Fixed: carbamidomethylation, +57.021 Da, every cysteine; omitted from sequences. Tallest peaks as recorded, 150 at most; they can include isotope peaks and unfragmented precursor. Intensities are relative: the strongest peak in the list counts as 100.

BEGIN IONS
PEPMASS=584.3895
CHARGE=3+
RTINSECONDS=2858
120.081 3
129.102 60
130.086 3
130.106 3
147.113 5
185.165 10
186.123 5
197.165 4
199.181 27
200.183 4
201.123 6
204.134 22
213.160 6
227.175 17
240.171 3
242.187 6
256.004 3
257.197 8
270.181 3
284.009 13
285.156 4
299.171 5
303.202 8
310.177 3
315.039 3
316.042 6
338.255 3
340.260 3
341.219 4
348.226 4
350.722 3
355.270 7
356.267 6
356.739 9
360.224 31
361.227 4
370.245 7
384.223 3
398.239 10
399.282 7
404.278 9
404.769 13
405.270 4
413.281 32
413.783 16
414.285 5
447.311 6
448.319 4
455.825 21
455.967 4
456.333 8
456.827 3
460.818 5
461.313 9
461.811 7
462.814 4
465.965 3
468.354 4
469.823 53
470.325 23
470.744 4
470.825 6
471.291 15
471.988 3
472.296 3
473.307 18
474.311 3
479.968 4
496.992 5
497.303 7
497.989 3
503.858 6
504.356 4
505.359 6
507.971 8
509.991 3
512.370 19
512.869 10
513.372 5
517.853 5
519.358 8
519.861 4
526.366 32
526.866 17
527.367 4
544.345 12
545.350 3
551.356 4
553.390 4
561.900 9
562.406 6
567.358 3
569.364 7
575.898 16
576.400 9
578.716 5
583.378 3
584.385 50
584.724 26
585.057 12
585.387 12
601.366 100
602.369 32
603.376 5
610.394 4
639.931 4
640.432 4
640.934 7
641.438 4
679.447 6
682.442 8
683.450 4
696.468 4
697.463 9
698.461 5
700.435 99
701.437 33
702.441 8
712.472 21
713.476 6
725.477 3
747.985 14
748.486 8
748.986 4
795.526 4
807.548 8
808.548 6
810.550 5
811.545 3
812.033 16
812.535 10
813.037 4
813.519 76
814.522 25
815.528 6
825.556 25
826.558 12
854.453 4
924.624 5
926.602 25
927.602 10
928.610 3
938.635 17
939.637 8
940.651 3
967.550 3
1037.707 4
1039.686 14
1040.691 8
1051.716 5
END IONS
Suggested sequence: KKVDLKLIIVGAIGVGK (99%)
Elemental formula: C82H151N21O20
Monoisotopic mass: 1750.1444 Da
Bond coverage: 15 of 16
From protein: Ras-related protein Rab-7b (RAB7B, Q96AH8)
Residues: 5-21
Peaks accounted for: 129.102 b(2) 2+ | 130.086 y(1)-NH3 | 147.113 y(1) | 185.165 internal IV-CO | 186.123 y(2)-H2O | 199.181 internal LI-CO | 200.183 internal LI-CO isotope | 204.134 y(2) | 213.160 internal IV | 227.175 internal LI | 240.171 b(2)-NH3 | 242.187 internal LK | 257.197 b(2) | 270.181 internal IVG | 299.171 internal GAIG | 303.202 y(3) | 338.255 b(3)-H2O | 340.260 internal LII | 341.219 internal IVGA | 348.226 b(6)-NH3 2+ | 350.722 y(8) 2+ | 355.270 internal LKL | 356.267 b(3) | 356.739 b(6) 2+ | 360.224 y(4) | 361.227 y(4) isotope | 404.278 b(7)-H2O 2+ | 404.769 b(7)-NH3 2+ | 405.270 b(7)-NH3 2+ isotope | 413.281 b(7) 2+ | 413.783 b(7) 2+ isotope | 414.285 b(7) 2+ 2nd isotope | 460.818 b(8)-H2O 2+ | 461.313 b(8)-NH3 2+ | 461.811 b(8)-NH3 2+ isotope | 465.965 y(14) 3+ | 468.354 internal LKLI | 469.823 b(8) 2+ | 470.325 b(8) 2+ isotope | 470.825 b(8) 2+ 2nd isotope | 471.291 b(4) | 472.296 b(4) isotope | 473.307 y(5) | 474.311 y(5) isotope | 517.853 b(9)-NH3 2+ | 526.366 b(9) 2+ | 526.866 b(9) 2+ isotope | 527.367 b(9) 2+ 2nd isotope | 544.345 y(6) | 545.350 y(6) isotope | 575.898 b(10) 2+ | 576.400 b(10) 2+ isotope | 578.716 precursor-NH3 3+ | 584.385 precursor 3+ | 584.724 precursor 3+ isotope | 585.057 precursor 3+ 2nd isotope | 585.387 precursor 3+ 3rd isotope | 601.366 y(7) | 602.369 y(7) isotope | 603.376 y(7) 2nd isotope | 639.931 b(12) 2+ | 640.432 b(12) 2+ isotope | 640.934 y(13) 2+ | 641.438 y(13) 2+ isotope | 696.468 b(13) 2+ | 700.435 y(8) | 701.437 y(8) isotope | 702.441 y(8) 2nd isotope | 712.472 b(6) | 713.476 b(6) isotope | 747.985 y(15) 2+ | 748.486 y(15) 2+ isotope | 748.986 y(15) 2+ 2nd isotope | 807.548 b(7)-H2O | 808.548 b(7)-H2O isotope | 812.033 y(16) 2+ | 812.535 y(16) 2+ isotope | 813.037 y(16) 2+ 2nd isotope | 813.519 y(9) | 814.522 y(9) isotope | 815.528 y(9) 2nd isotope | 825.556 b(7) | 826.558 b(7) isotope | 926.602 y(10) | 927.602 y(10) isotope | 928.610 y(10) 2nd isotope | 938.635 b(8) | 939.637 b(8) isotope | 1039.686 y(11) | 1040.691 y(11) isotope | 1051.716 b(9)

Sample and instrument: The biological material was derived from Homo sapiens. Protein digestion was performed with trypsin. The fragments were produced by HCD.